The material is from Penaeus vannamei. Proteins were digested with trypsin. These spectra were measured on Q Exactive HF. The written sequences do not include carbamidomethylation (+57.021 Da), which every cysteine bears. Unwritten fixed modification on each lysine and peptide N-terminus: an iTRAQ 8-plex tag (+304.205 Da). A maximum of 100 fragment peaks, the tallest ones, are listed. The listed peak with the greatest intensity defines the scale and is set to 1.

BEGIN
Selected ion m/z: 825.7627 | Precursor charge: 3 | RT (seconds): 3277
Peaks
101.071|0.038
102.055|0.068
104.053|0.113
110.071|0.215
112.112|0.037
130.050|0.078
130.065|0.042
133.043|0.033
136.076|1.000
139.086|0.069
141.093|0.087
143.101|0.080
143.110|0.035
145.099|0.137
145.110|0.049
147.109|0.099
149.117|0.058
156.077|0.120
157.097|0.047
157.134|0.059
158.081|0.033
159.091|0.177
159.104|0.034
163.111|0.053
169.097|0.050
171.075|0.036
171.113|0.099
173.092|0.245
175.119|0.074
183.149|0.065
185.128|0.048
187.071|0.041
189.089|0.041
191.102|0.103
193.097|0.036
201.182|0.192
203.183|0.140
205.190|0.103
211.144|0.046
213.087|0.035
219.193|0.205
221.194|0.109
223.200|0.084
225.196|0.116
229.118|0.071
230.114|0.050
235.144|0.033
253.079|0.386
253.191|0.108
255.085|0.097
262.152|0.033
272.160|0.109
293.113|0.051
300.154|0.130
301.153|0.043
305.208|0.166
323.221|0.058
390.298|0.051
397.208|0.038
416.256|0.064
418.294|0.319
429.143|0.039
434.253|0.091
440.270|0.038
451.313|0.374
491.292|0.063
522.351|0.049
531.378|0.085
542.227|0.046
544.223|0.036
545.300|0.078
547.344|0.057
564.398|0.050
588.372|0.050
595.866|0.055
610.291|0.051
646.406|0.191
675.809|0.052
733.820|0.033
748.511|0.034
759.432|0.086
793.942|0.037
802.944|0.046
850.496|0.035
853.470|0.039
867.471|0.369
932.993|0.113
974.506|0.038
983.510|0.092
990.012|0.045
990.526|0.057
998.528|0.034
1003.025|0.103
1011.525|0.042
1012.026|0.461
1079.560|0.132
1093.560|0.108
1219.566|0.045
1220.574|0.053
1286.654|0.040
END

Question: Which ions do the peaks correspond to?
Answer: y2 = 191.102, b1 = 418.294, b2 = 531.378, b3 = 646.406, b5 = 850.496, b8(2+) = 595.866, b11(2+) = 759.432, b12(2+) = 802.944, b13(2+) = 867.471, b14(2+) = 932.993, b15(2+) = 983.510, b16(2+) = 1012.026, b17(2+) = 1093.560, y1-H2O = 102.055, y2-H2O = 173.092, y3-H2O = 272.160, b12-H2O(2+) = 793.942, b15-H2O(2+) = 974.506, b16-H2O(2+) = 1003.025, a1 = 390.298, internal-PTESE = 544.223, imm(M) = 104.053, imm(Y) = 136.076

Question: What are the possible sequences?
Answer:
1. ILDFGLARPTESEMTGYVAT (99%)